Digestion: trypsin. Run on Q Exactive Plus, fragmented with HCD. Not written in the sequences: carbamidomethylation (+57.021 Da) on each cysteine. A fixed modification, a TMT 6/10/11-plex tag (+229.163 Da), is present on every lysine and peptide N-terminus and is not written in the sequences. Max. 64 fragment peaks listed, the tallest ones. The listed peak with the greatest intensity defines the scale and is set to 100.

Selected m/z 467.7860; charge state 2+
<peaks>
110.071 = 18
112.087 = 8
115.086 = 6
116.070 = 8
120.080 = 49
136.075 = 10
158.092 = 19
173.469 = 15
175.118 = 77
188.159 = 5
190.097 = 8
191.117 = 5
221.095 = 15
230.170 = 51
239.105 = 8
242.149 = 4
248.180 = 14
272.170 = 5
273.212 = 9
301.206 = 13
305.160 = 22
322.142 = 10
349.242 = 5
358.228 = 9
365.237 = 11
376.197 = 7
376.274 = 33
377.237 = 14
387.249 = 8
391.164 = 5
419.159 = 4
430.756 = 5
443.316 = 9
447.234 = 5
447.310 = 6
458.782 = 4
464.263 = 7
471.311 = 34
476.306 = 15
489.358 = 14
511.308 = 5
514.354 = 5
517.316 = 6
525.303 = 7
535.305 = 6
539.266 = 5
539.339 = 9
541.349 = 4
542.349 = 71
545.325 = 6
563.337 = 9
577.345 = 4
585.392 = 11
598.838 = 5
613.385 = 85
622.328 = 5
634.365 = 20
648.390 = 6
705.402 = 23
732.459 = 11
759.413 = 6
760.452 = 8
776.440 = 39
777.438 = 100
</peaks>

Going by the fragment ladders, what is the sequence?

At charge 2+, a precursor m/z of 467.7860 gives a neutral mass of 933.557 Da.

y series | from C-terminus | start H2O + H+ (19.018):
y1 175.118: +156.100 = R
y ion 464.263: +289.145 = an open gap
y ion 577.345: +113.082 = L/I
y ion 634.365: +57.020 = G
From the last y ion to the intact peptide (MH+): 300.20 = A with the terminal +229.16

b series (read from the N-terminus; start 1.007, a proton):
b1 301.206: +300.199 = A with the terminal +229.16
b2 358.228: +57.022 = G
b3 471.311: +113.083 = L/I
b4 542.349: +71.038 = A
b5 613.385: +71.036 = A
b6 760.452: +147.067 = F
Interval from the last b ion to the full peptide (MH+ less H2O): 156.10 = R

Match: AGLAAFR, calculated mass 933.560 Da. These steps cannot tell L from I.

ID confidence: 99%
Assigned peaks: 613.385 = b5+, 175.118 = y1+, 542.349 = b4+, 230.170 = cleaved tag, 120.080 = immonium F, 471.311 = b3+, 305.160 = y2-NH3+, 634.365 = y6+, 158.092 = y1-NH3+, 301.206 = b1+, 732.459 = a6+, 585.392 = a5+, 358.228 = b2+, 443.316 = a3+, 273.212 = a1+, 112.087 = immonium R-NH3, 760.452 = b6+, 464.263 = y4+, 376.197 = y3-NH3+, 514.354 = a4+, 447.234 = y4-NH3+, 458.782 = precursor-H2O++, 577.345 = y5+, 242.149 = GLA internal